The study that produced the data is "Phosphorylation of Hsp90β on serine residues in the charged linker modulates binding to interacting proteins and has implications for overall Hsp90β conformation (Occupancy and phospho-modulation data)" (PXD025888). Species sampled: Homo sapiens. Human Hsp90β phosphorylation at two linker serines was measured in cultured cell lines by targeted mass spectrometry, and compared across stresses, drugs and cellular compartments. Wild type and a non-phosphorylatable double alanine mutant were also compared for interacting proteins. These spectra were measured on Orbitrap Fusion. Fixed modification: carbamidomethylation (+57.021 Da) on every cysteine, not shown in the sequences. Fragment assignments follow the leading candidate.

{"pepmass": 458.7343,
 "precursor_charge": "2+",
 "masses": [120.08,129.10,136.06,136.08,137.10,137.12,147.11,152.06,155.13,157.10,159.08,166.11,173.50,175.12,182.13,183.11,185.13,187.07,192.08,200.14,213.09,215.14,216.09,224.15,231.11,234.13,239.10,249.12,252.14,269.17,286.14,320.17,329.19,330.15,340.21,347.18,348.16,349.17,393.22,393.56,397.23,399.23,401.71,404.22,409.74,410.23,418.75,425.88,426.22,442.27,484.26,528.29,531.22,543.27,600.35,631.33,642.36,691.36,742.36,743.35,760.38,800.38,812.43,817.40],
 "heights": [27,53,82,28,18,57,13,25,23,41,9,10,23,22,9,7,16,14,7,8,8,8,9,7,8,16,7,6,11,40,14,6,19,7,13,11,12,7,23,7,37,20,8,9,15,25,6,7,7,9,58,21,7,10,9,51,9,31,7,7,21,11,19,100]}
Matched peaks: 155.13 = y1 | 269.17 = y2 | 340.21 = y3 | 397.23 = y4 | 484.26 = y5 | 631.33 = y6 | 760.38 = y7 | 817.40 = y8 | 157.10 = b2 | 286.14 = b3 | 137.12 = y1-H2O | 252.14 = y2-NH3 | 742.36 = y7-H2O | 743.35 = y7-NH3 | 800.38 = y8-NH3 | 129.10 = a2 | 159.08 = internal-GE-CO | 187.07 = internal-GE | 120.08 = imm F
Best candidate: VGEFSGANK[Label:13C(6)15N(2)], 99%
Modified residues: a heavy SILAC label on K9
Monoisotopic mass: 915.4541 Da
Explained intensity: 48%
Bonds covered: 8 of 8
Protein: Thioredoxin (TXN, P10599)
Location: 86-94
Organism: Homo sapiens
Precursor neutral mass: 915.454 Da
Order not shown by the fragments: none